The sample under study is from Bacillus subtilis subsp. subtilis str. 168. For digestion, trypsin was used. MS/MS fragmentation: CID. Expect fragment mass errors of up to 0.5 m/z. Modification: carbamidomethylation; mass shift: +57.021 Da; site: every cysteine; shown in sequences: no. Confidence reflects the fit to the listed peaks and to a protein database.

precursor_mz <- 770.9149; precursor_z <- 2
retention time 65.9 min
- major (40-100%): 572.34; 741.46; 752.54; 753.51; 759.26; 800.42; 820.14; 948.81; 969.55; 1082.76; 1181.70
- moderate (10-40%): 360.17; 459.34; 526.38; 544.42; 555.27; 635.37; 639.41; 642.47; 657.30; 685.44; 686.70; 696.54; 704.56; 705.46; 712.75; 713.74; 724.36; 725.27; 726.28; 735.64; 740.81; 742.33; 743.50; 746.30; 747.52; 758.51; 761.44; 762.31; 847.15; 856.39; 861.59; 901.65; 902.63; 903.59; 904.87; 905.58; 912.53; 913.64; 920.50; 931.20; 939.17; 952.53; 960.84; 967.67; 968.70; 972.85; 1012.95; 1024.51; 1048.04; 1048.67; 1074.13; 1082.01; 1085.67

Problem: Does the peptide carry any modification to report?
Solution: No, none to report.

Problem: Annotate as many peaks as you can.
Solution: 360.17: y3 +NNL; 459.34: y4 +V; 572.34: y5 +L; 685.44: y6 +I; 800.42: y7 +D; 913.64: y8 +I; 1085.67: y10 +GD; 741.46: b7; 856.39: b8 +D; 969.55: b9 +I; 1181.70: b11 +LV; 724.36: b7-NH3; 952.53: b9-NH3; 742.33: b7+i

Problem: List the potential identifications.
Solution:
  VNEIGDIDILVNNL, 99%

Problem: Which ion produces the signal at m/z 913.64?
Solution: At m/z 913.64 the ion is y8, which denotes the last 8 residues (IDILVNNL), charge 1+.